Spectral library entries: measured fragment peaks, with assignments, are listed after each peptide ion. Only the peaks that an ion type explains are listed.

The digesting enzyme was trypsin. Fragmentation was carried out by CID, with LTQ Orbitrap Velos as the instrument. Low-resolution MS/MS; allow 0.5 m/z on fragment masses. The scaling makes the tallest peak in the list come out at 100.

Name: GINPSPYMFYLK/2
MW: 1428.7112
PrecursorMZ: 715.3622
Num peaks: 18
285.1 6 b3
423.3 2 y3
469.3 2 b5
525.0 4 y8²⁺
570.4 3 y4
573.4 13 y9²⁺
621.6 11 y10-H2O²⁺
630.5 100 y10²⁺
706.2 13 p-H2O²⁺
961.5 17 y7
962.6 6 y7 isotope
1007.4 3 b9
1048.5 3 y8
1049.6 2 y8 isotope
1145.6 52 y9
1146.6 25 y9 isotope
1259.8 3 y10
1260.7 2 y10 isotope
P(correct): 99%

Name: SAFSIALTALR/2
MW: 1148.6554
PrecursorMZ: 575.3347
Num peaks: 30
175.1 4 y1
288.2 14 y2 or b3-H2O
306.2 4 b3
341.2 5 y3-H2O
359.2 31 y3
375.1 6 b4-H2O
393.3 5 b4
460.3 48 y4
478.2 5 a5
487.4 9 y9-H2O²⁺
488.3 34 b5-H2O
489.3 4 b5-H2O isotope
496.4 35 y9²⁺
506.2 20 b5
555.4 7 y5-H2O
556.4 10 y5-NH3
559.3 15 b6-H2O
566.3 51 p-H2O²⁺
626.4 5 y6-H2O
644.4 100 y6
645.5 9 y6 isotope
672.4 13 b7-H2O
690.4 22 b7
757.5 19 y7
773.5 14 b8-H2O
791.5 18 b8
844.6 34 y8
862.4 8 b9
975.5 8 b10
991.6 10 y9
P(correct): 99%